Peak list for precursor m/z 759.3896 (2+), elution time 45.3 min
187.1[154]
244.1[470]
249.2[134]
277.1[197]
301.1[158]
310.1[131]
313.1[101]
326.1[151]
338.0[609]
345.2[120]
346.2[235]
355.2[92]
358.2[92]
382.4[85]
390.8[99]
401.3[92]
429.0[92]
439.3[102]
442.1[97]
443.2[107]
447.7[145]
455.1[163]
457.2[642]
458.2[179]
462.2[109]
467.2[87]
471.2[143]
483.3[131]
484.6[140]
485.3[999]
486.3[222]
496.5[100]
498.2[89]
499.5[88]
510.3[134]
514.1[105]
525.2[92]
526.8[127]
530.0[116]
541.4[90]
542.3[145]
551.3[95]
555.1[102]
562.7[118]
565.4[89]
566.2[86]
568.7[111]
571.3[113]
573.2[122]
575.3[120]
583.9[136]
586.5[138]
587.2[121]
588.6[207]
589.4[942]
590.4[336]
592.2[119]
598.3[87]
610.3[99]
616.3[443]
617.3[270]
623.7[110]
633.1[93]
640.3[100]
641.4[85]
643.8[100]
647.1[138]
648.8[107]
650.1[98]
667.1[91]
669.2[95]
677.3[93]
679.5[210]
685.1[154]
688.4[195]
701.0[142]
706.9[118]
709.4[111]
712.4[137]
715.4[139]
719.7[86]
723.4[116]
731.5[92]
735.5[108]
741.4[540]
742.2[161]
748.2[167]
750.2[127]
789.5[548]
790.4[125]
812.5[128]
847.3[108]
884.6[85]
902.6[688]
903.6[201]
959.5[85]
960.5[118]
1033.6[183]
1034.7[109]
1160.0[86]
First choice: (pyro)-QPEFMLTVPFTPK (99%)
Monoisotopic mass: 1516.7636 Da
Peak assignments:
| m/z | ion |
|---|---|
| 244.1 | y2 |
| 310.1 | a3 |
| 338.0 | b3 |
| 345.2 | y3 |
| 457.2 | a4 |
| 467.2 | b4-H2O |
| 485.3 | b4 |
| 486.3 | b4 M+1 |
| 571.3 | y5-H2O |
| 589.4 | y5 |
| 590.4 | y5 M+1 |
| 598.3 | b5-H2O |
| 616.3 | b5 |
| 688.4 | y6 |
| 789.5 | y7 |
| 790.4 | y7 M+1 |
| 902.6 | y8 |
| 903.6 | y8 M+1 |
| 1033.6 | y9 |
| 1034.7 | y9 M+1 |

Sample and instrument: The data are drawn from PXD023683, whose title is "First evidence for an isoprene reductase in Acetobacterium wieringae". Sample conditions: organism: enrichment culture (Acetobacterium wieringae and Comamonas sp.); material: cells; medium: H2/bicarbonate minimal medium; treatment: no isoprene; time: 10 days. Protease for the digest: trypsin. Spectra were recorded on Orbitrap Fusion Lumos using HCD fragmentation. The fragment scans are low resolution (about ±0.5 m/z).